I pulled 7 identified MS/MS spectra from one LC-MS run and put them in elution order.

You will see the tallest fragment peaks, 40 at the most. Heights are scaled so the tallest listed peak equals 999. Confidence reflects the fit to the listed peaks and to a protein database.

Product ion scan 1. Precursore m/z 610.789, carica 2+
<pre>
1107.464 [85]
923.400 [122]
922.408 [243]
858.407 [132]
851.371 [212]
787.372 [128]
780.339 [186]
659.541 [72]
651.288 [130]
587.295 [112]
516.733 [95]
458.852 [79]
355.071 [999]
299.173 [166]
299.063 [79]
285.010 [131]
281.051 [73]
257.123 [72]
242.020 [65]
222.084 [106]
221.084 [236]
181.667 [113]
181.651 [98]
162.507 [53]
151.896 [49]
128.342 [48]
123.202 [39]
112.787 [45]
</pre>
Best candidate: IGQAAEAM(ox)GNSR
Match confidence: fairly high
Backbone bonds with an ion: 4 of 11
Protein match: MPT51/MPB51 antigen (mpt51, P9WQN7)
Matched peaks: 922.408 y9, 851.371 y8, 780.339 y7, 299.173 b3, 858.407 y9-CH4SO, 651.288 y6, 787.372 y8-CH4SO, 587.295 y6-CH4SO, 516.733 y10-H2O++, 257.123 internal GQA

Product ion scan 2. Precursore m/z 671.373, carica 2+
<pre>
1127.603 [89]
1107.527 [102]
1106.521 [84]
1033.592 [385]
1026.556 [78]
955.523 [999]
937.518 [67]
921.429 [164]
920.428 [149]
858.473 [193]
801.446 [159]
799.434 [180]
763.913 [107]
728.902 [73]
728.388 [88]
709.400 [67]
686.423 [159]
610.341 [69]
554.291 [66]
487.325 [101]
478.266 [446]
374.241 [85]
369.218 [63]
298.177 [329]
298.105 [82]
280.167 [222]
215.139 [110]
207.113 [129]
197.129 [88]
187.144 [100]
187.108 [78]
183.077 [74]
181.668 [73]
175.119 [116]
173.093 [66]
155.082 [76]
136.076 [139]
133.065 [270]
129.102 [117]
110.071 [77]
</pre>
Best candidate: LTTAPGN(deam)GAALGGLK
Match confidence: high
Backbone bonds with an ion: 8 of 14
Protein match: Probable phosphoglucomutase PgmA (Glucose phosphomutase) (PGM) (pgmA, I6Y2G3)
Matched peaks: 955.523 y11, 478.266 y11++, 298.177 b3-H2O, 858.473 y10, 686.423 y8, 801.446 y9, 129.102 y1-H2O, 215.139 b2, 487.325 y5, 187.144 a2, 1127.603 y13, 197.129 b2-H2O, 374.241 y4, 1026.556 y12, 155.082 internal PG, 173.093 internal TA, 369.218 b4-H2O

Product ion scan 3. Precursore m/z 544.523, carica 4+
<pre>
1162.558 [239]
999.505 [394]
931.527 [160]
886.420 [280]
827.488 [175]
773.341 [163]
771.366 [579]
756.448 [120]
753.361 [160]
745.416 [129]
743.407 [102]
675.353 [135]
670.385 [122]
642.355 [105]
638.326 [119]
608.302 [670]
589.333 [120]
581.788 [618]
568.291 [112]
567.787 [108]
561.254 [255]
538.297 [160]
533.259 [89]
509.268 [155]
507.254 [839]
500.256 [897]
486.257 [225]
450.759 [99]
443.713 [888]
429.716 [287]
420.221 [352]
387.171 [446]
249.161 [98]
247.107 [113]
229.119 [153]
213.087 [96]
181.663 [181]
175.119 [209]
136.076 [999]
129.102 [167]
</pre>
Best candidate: SAAHGHPDILYLQYTSGSTR at M+1
Match confidence: high
Backbone bonds with an ion: 11 of 19
Protein match: Putative fatty-acid--CoA ligase fadD25 (fadD25, P9WQ45)
Matched peaks: 136.076 immonium Y, 500.256 b10++, 443.713 b9++, 507.254 y5, 608.302 y6, 581.788 b11++, 771.366 y7, 387.171 b8++, 999.505 b10, 420.221 y4, 886.420 b9, 561.254 b6, 1162.558 b11, 175.119 y1, 773.341 b8, 753.361 y7-H2O, 229.119 internal DI, 638.326 b12++, 213.087 internal PD, 533.259 a6

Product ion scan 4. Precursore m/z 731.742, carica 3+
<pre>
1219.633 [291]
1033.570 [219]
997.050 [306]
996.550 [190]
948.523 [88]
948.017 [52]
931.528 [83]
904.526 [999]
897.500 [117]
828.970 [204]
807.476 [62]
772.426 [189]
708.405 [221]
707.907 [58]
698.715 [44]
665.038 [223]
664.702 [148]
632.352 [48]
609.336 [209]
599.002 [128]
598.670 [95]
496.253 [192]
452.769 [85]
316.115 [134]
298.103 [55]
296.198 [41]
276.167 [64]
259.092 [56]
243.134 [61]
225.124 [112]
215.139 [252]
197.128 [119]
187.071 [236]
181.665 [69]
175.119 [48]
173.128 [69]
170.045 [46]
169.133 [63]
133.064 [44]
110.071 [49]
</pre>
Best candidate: VTPTHIETLLRPSLQTETR at M+1
Match confidence: fairly high
Backbone bonds with an ion: 8 of 18
Protein match: Probable pyruvate, phosphate dikinase PpdK (ppdK, O06579)
Matched peaks: 997.050 y17++ isotope, 665.038 y17+++ isotope, 708.405 y12++ isotope, 828.970 y14++, 996.550 y17++, 772.426 y13++, 664.702 y17+++, 897.500 y15++, 948.523 y16++ isotope, 173.128 a2, 276.167 y2, 707.907 y12++, 948.017 y16++, 110.071 immonium H, 175.119 y1, 632.352 y16+++

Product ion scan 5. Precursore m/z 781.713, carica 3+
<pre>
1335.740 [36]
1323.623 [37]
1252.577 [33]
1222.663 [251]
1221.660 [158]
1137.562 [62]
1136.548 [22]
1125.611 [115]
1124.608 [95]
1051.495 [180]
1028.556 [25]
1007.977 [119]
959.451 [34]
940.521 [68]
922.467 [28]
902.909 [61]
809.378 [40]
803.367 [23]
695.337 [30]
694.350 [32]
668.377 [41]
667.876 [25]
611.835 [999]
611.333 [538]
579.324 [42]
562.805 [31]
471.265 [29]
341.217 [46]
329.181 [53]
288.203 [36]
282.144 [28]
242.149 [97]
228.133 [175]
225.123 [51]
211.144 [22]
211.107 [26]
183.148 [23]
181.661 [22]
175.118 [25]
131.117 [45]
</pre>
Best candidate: LQSPLAEGSHADGSAIDDTW(kyn)LR
Match confidence: fairly high
Backbone bonds with an ion: 13 of 21
Protein match: Acyl-AMP synthetase (fadD31, I6Y7V6)
Matched peaks: 1051.495 y20++, 1007.977 y19++, 242.149 b2, 1137.562 y10, 902.909 y17++, 329.181 b3, 225.123 b2-NH3, 579.324 y4, 809.378 y6, 1323.623 y12, 288.203 y2, 959.451 y18++, 1252.577 y11, 694.350 y5, 922.467 y7, 175.118 y1

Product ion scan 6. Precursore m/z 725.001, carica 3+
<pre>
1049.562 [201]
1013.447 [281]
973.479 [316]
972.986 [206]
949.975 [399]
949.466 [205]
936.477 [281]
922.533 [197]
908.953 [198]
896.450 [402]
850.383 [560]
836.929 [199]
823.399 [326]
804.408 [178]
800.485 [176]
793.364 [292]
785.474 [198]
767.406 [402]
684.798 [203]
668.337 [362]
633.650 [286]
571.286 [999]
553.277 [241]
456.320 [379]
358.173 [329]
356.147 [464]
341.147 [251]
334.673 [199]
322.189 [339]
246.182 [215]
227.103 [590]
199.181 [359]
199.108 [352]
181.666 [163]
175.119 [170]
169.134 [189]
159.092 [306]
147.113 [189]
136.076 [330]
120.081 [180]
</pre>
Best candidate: QGFLGMAVPEEYGGGGNADFR at M+1
Match confidence: fairly high
Backbone bonds with an ion: 6 of 20
Protein match: Probable acyl-CoA dehydrogenase FadE20 (fadE20, O33229)
Matched peaks: 850.383 y9, 356.147 internal PEE, 322.189 y2, 136.076 immonium Y, 793.364 y8, 1013.447 y10, 684.798 y13++, 120.081 immonium F, 804.408 b8, 175.119 y1

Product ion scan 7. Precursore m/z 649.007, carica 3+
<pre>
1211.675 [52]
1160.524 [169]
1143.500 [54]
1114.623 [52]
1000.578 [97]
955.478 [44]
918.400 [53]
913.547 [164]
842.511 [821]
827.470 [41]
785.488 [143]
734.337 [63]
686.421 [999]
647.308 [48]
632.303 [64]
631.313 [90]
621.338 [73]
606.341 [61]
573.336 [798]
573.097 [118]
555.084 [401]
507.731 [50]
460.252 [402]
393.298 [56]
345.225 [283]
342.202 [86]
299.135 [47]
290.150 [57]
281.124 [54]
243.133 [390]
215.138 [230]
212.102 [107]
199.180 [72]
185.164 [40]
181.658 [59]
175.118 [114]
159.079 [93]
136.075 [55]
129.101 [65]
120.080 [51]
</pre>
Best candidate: LEVW(kyn)DSPNSAGVIIDAVR
Match confidence: fairly high
Backbone bonds with an ion: 14 of 17
Protein match: Inositol-3-phosphate synthase (ino1, P9WKI1)
Matched peaks: 686.421 y6, 842.511 y8, 573.336 y5, 460.252 y4, 243.133 b2, 345.225 y3, 215.138 a2, 1160.524 b11, 913.547 y9, 785.488 y7, 175.118 y1, 212.102 internal PN, 1000.578 y10, 342.202 b3, 734.337 b6, 606.341 y12++, 290.150 internal VW(kyn), 281.124 internal SPN-H2O, 1143.500 b11-NH3, 1114.623 y11, 1211.675 y12, 647.308 b5, 299.135 internal SPN

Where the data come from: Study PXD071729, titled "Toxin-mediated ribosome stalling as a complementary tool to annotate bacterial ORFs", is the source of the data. Origin (species): Mycobacterium tuberculosis H37Rv. Digestion protease: trypsin. These spectra were measured on Orbitrap Eclipse.